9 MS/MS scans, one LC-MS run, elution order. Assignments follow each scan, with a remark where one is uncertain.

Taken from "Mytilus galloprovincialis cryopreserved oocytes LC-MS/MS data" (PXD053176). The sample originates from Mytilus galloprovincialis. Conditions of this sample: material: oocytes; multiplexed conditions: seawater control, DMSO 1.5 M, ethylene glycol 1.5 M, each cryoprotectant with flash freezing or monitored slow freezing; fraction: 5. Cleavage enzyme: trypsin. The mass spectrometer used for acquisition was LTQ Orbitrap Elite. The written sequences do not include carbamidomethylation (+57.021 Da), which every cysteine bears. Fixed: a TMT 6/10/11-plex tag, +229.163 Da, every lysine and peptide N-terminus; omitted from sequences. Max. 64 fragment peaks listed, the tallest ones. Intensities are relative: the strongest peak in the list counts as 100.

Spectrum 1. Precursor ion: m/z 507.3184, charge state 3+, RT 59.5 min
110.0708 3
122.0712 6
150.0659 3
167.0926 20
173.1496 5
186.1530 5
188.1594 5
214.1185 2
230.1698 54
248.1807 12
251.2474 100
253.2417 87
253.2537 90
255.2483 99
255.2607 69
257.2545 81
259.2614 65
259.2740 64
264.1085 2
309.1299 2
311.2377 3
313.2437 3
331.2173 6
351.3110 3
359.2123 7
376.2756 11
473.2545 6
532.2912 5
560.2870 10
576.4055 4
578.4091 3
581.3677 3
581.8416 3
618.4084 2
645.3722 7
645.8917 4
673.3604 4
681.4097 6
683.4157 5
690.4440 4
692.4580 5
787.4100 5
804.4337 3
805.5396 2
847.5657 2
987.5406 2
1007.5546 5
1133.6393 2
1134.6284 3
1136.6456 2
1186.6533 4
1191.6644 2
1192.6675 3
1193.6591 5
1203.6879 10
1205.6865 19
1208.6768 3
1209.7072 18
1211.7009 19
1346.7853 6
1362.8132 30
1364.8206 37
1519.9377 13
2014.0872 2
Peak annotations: 376.2756: y1, 847.5657: y3, 581.3677: y6²⁺, 359.2123: b1, 473.2545: b2, 560.2870: b3, 673.3604: b4, 787.4100: b5, 331.2173: a1, 532.2912: a3, 645.3722: a4, 1519.9377: precursor, 230.1698: whole tag
ID: ENSINKK - 0.90

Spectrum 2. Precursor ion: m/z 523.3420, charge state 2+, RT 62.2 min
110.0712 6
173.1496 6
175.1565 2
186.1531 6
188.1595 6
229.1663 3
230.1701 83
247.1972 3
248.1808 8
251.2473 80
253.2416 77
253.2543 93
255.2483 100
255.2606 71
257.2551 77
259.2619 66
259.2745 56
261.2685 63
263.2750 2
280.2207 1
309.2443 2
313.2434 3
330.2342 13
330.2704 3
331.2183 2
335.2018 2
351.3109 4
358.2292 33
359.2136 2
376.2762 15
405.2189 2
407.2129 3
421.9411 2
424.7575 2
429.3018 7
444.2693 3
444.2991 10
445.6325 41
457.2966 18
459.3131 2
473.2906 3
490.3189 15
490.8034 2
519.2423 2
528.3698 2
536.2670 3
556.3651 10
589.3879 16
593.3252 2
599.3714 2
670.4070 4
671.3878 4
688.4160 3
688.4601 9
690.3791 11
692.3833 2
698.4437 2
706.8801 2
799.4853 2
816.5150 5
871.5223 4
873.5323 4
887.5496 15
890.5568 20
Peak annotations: none
ID: unidentified

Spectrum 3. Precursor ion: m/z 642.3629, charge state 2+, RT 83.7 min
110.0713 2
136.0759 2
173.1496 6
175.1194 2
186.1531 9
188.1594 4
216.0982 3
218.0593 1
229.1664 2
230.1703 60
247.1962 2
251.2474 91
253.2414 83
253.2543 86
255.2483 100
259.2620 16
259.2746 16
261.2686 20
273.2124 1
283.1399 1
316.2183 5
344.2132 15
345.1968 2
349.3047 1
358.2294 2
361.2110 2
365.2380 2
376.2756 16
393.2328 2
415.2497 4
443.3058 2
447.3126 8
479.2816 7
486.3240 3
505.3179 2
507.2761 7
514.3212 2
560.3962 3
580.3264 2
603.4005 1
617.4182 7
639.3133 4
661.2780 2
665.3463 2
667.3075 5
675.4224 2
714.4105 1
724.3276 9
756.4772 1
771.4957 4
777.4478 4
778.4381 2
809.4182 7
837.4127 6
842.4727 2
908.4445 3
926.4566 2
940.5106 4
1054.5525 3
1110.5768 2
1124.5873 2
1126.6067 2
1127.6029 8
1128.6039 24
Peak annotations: 376.2756: y1, 447.3126: y2, 560.3962: y3, 617.4182: y4, 777.4478: y5, 940.5106: y6, 344.2132: b1, 507.2761: b2, 667.3075: b3, 724.3276: b4, 837.4127: b5, 908.4445: b6, 316.2183: a1, 479.2816: a2, 639.3133: a3, 809.4182: a5, 136.0759: immonium Y, 230.1703: whole tag
ID: NYCGLAK - 0.90

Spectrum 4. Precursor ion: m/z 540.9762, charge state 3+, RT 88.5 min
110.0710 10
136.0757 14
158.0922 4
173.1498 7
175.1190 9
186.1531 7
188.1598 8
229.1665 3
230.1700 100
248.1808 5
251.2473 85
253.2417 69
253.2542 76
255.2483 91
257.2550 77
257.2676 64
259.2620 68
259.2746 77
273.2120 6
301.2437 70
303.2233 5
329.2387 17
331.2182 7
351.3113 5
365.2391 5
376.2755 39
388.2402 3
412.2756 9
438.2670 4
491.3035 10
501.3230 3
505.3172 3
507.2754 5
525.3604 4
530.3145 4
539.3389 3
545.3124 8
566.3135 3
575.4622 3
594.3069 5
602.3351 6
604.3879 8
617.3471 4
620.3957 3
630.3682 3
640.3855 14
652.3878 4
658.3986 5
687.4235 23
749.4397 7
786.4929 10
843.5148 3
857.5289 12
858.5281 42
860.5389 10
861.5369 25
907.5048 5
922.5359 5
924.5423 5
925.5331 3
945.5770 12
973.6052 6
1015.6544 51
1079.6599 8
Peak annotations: 376.2755: y1, 505.3172: y2, 530.3145: y6²⁺, 617.3471: y8²⁺, 331.2182: b1, 388.2402: b2, 303.2233: a1, 230.1700: whole tag
ID: TGSSQRNREK - 0.55

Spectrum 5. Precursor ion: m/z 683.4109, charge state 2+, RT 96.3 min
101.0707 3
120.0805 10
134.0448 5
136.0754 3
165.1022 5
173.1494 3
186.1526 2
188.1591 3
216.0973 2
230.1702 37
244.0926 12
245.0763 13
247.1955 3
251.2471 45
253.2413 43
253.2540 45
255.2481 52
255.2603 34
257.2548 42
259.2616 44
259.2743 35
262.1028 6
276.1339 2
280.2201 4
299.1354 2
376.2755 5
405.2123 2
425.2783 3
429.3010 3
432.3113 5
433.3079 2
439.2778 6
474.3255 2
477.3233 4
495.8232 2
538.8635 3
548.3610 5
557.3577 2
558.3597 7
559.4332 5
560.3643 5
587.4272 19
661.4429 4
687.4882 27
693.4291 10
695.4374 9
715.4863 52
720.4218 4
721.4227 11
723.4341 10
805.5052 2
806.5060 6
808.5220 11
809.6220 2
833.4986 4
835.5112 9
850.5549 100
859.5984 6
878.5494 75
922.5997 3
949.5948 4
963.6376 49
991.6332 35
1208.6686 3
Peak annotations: 134.0448: y1, 262.1028: y2, 587.4272: b1, 715.4863: b2, 878.5494: b3, 991.6332: b4, 244.0926: y2-H2O, 245.0763: y2-NH3, 559.4332: a1, 687.4882: a2, 850.5549: a3, 963.6376: a4, 405.2123: internal QYL, 101.0707: immonium Q, 136.0754: immonium Y, 230.1702: whole tag
ID: KQYLIQD - 0.65

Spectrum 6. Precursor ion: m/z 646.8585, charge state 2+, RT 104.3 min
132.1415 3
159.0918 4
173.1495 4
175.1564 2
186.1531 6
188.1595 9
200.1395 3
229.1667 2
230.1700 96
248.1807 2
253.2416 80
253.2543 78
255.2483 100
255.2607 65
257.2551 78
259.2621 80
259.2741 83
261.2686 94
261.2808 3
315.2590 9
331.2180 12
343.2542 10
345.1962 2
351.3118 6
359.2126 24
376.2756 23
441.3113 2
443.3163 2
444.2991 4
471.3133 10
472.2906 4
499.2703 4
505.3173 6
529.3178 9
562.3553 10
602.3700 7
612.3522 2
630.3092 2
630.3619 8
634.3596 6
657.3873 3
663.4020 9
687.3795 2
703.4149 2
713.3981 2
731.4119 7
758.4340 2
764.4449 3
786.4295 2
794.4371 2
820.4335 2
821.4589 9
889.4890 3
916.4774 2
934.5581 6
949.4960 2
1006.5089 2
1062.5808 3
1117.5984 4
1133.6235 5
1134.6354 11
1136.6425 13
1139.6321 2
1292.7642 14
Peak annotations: 376.2756: y1, 562.3553: y2, 663.4020: y3, 794.4371: y4, 1006.5089: y6, 499.2703: b3, 630.3092: b4, 159.0918: immonium W, 230.1700: whole tag
ID: GPDMTWK - 0.90

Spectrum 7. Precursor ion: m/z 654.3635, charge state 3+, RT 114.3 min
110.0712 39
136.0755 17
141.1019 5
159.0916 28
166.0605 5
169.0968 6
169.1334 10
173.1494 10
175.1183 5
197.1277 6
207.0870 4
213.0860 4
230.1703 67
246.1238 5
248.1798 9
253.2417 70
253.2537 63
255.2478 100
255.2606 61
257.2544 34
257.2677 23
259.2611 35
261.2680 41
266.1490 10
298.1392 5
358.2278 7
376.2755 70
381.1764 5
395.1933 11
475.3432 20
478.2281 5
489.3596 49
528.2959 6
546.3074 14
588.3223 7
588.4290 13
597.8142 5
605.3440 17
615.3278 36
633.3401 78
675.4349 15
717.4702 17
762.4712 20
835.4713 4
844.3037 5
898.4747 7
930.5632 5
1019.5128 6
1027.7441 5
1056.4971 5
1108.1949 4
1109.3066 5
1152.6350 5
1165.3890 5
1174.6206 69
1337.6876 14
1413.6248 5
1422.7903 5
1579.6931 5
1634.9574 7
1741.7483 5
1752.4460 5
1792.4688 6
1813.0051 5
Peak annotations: 376.2755: y1, 489.3596: y2, 675.4349: y3, 762.4712: y4, 358.2278: b1, 546.3074: b3, 633.3401: b4, 898.4747: b7, 528.2959: b3-H2O, 615.3278: b4-H2O, 605.3440: a4, 266.1490: internal PPA, 298.1392: internal PAE, 395.1933: internal PPAE, 159.0916: immonium W, 230.1703: whole tag
ID: QSTSPPAETASWLK - 0.99

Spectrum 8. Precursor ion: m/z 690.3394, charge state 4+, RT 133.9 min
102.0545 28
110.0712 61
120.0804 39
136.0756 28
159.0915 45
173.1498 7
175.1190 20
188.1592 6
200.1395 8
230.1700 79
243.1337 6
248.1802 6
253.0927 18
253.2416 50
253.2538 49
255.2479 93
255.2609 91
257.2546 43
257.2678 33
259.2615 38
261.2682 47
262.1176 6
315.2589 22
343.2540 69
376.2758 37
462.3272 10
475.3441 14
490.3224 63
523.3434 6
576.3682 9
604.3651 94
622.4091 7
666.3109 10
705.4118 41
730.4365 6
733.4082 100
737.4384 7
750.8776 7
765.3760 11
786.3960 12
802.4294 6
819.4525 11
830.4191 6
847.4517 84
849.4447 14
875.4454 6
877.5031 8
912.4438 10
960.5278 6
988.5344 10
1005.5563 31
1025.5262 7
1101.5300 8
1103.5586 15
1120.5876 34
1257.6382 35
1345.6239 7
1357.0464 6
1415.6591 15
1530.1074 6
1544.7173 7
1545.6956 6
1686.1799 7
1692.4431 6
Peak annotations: none
ID: unassigned

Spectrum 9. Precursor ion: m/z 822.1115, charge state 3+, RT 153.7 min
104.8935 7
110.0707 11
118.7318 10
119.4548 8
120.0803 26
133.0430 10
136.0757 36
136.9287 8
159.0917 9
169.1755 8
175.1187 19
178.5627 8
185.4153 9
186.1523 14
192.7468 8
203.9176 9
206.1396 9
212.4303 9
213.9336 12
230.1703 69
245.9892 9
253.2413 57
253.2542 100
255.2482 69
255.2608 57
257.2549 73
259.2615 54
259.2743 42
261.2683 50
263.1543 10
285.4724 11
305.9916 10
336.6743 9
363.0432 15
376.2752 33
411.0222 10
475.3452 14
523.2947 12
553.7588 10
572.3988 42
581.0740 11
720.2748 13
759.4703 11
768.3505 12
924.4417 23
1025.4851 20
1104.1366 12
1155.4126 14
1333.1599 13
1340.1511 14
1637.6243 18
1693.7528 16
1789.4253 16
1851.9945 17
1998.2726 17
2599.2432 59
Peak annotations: 376.2752: y1, 475.3452: y2, 572.3988: y3, 768.3505: b4, 924.4417: b6, 1025.4851: b7, 133.0430: immonium C(cam), 136.0757: immonium Y, 230.1703: whole tag
ID: SYQCVGTVSELYLYPVK - 0.80